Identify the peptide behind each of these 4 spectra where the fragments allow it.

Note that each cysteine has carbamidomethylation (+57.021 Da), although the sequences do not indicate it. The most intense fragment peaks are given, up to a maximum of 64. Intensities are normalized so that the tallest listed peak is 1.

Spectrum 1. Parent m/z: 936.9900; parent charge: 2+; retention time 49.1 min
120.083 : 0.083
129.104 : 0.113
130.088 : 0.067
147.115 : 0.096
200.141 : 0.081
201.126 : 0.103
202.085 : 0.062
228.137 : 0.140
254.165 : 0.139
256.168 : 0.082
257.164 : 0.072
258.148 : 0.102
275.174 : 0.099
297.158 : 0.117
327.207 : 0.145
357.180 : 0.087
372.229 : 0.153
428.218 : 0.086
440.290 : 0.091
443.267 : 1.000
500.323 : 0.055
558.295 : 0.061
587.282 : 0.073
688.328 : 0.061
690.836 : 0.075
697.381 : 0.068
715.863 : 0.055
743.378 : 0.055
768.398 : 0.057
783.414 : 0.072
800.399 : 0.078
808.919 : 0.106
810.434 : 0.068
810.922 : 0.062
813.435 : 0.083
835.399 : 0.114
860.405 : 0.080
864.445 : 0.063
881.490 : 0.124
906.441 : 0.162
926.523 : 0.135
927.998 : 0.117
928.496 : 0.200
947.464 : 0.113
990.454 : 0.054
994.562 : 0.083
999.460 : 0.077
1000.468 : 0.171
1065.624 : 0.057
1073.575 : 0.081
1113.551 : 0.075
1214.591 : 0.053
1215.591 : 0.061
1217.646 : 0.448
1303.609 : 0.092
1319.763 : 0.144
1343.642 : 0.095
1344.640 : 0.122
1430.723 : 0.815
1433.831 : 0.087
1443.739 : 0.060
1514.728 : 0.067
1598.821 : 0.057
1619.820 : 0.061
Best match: PRPEYVAIFGNADPAQK
Confidence in the match: 0.99
Ions assigned: y1 = 147.115, y2 = 275.174, y4 = 443.267, y5 = 558.295, y7 = 743.378, y8 = 800.399, y9 = 947.464, y15 = 1619.820, b2 = 254.165, b7 = 813.435, b8 = 926.523, b13 = 1430.723, b13^2 = 715.863, b15 = 1598.821, y1-H2O = 129.104, y1-NH3 = 130.088, y2-H2O = 257.164, y2-NH3 = 258.148, precursor-H2O^2 = 927.998, int PAQ = 297.158, imm(F) = 120.083, precursor-H2O^2 13C = 928.496

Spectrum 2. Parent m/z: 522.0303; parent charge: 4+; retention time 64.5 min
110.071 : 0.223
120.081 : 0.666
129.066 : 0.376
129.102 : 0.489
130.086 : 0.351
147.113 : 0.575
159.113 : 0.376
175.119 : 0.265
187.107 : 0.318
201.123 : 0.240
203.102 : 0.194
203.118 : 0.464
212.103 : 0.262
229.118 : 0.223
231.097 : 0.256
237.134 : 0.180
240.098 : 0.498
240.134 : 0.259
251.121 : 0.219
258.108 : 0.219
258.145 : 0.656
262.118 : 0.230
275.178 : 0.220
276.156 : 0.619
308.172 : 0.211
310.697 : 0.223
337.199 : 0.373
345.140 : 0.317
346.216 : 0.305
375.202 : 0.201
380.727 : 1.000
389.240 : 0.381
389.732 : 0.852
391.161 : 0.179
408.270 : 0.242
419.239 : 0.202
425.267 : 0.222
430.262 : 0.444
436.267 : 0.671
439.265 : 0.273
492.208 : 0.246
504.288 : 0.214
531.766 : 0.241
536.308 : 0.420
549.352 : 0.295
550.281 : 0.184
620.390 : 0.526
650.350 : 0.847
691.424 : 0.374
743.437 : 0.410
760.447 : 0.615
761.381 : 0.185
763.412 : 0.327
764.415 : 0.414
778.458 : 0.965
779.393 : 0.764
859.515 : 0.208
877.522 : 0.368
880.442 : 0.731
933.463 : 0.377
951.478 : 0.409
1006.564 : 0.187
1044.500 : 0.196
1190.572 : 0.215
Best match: KAHVLAASVEQATENFLEK
Confidence in the match: 0.80
Other candidates: KAHVLAASVEQATQ[+0.9840]NFLEK 0.10
Ions assigned, assuming the first: y1 = 147.113, y2 = 276.156, y3 = 389.240, y4 = 536.308, y5 = 650.350, y6 = 779.393, y7 = 880.442, y8 = 951.478, b3 = 337.199, b4 = 436.267, b5 = 549.352, b5^2 = 275.178, b6 = 620.390, b6^2 = 310.697, b7 = 691.424, b7^2 = 346.216, b8 = 778.458, b8^2 = 389.732, b9 = 877.522, b9^2 = 439.265, b10 = 1006.564, y1-H2O = 129.102, y1-NH3 = 130.086, y2-H2O = 258.145, y6-H2O = 761.381, y8-H2O = 933.463, y10-H2O = 1190.572, b4-NH3 = 419.239, b8-H2O = 760.447, b8-H2O^2 = 380.727, b9-H2O = 859.515, b9-H2O^2 = 430.262, a4 = 408.270, int SV-CO = 159.113, int SV = 187.107, int VE-CO = 201.123, int TE-CO = 203.102, int VE = 229.118, int TE = 231.097, int HV = 237.134, int EQ-H2O = 240.098, int EQ = 258.108, int NF = 262.118, int AHV = 308.172, int TEN = 345.140, int NFL = 375.202, int ENF = 391.161, int TENF = 492.208, imm(H) = 110.071, imm(F) = 120.081

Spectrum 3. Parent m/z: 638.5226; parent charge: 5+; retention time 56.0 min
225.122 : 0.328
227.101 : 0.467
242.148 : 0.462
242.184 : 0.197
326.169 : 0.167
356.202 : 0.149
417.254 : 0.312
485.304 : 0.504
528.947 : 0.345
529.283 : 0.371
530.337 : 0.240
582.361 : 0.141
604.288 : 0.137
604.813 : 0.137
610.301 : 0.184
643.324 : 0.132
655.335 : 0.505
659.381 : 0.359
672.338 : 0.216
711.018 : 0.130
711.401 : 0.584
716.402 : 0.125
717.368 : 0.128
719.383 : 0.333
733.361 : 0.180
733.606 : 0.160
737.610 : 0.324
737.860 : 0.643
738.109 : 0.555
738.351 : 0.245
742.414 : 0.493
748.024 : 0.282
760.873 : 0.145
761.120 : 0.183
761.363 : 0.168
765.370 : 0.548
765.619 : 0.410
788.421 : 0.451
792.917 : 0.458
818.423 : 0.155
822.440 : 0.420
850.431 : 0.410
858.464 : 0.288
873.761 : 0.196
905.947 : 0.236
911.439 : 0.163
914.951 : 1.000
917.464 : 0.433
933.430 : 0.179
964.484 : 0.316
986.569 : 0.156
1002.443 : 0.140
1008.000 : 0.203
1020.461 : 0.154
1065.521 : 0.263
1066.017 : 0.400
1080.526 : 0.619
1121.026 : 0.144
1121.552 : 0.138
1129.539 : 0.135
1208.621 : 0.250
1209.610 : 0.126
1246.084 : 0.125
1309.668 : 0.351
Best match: LQSELKTMQDSVEDFKTKYEEEINKR
Confidence in the match: 0.99
Ions assigned: y3 = 417.254, y4 = 530.337, y5 = 659.381, y6 = 788.421, y7 = 917.464, y8 = 1080.526, y9 = 1208.621, y9^2 = 604.813, y10 = 1309.668, y10^2 = 655.335, y11^2 = 719.383, y12^2 = 792.917, y12^3 = 528.947, y13^2 = 850.431, y14^2 = 914.951, y14^3 = 610.301, y15^2 = 964.484, y15^3 = 643.324, y16^2 = 1008.000, y16^3 = 672.338, y17^2 = 1065.521, y18^2 = 1129.539, b2 = 242.148, y14-H2O^2 = 905.947, y18-NH3^2 = 1121.026, b2-NH3 = 225.122, int LK = 242.184, y12^3 13C = 529.283, y17^2 13C = 1066.017

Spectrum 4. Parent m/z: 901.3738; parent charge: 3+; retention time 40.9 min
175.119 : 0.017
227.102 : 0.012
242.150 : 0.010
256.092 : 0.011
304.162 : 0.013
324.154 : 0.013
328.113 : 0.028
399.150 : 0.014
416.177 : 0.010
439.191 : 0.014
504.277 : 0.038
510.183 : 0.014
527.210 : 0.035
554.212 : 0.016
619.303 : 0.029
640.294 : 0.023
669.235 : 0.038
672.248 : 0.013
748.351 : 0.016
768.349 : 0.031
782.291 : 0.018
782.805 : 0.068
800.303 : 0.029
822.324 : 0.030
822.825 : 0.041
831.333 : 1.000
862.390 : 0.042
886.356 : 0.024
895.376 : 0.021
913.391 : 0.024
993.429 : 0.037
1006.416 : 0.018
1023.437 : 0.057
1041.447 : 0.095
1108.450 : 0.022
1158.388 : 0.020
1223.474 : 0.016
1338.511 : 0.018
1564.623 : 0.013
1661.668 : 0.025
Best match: GSEPDDAQLQPPEDDDMNEDTVER
Confidence in the match: 0.99
Ions assigned: y1 = 175.119, y2 = 304.162, y4 = 504.277, y5 = 619.303, y6 = 748.351, y7 = 862.390, y8 = 993.429, y9 = 1108.450, y10 = 1223.474, y11 = 1338.511, y13^2 = 782.805, y14 = 1661.668, y14^2 = 831.333, b7 = 672.248, b8 = 800.303, b9 = 913.391, b10 = 1041.447, y14-H2O^2 = 822.324, y14-NH3^2 = 822.825, y15-H2O^2 = 886.356, b3-H2O = 256.092, b8-H2O = 782.291, b10-H2O = 1023.437, int EP = 227.102, int QL = 242.150, int PPE = 324.154, int PDD = 328.113, int PDDA = 399.150, int PDDAQ = 527.210, int PPEDD = 554.212, int PDDAQL = 640.294, int PPEDDD = 669.235

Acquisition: The sample originates from Homo sapiens. The sample was digested using trypsin. Fragmentation method: HCD.